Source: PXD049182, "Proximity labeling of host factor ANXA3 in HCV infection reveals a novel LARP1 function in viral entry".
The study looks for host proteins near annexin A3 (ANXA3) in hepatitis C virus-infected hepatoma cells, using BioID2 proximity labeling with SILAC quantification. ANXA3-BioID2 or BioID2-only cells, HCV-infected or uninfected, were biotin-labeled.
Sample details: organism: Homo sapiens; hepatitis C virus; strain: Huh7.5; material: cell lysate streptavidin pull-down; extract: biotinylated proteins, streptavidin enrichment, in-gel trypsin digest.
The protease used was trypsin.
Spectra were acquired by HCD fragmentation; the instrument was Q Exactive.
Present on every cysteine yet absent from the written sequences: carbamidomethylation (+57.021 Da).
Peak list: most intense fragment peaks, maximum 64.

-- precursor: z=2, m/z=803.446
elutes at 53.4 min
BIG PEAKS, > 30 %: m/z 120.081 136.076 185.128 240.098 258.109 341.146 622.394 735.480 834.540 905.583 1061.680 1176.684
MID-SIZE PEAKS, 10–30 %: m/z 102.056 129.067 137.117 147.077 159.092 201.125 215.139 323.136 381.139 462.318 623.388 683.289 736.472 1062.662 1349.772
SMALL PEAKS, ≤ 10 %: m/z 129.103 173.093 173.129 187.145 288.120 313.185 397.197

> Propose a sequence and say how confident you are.
EQTADGVAVIPVLQR(+10.01)
Match probability: 99%

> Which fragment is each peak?
102.056 is a1; 173.093 is int. TA; 185.128 is y1; 240.098 is b2-H2O; 258.109 is b2; 288.120 is int. TAD; 313.185 is y2; 341.146 is b3-H2O; 622.394 is y5; 683.289 is b7-H2O; 735.480 is y6; 834.540 is y7; 905.583 is y8; 1061.680 is y10; 1176.684 is y11

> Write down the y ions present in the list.
y1, y2, y5, y6, y7, y8, y10 and y11.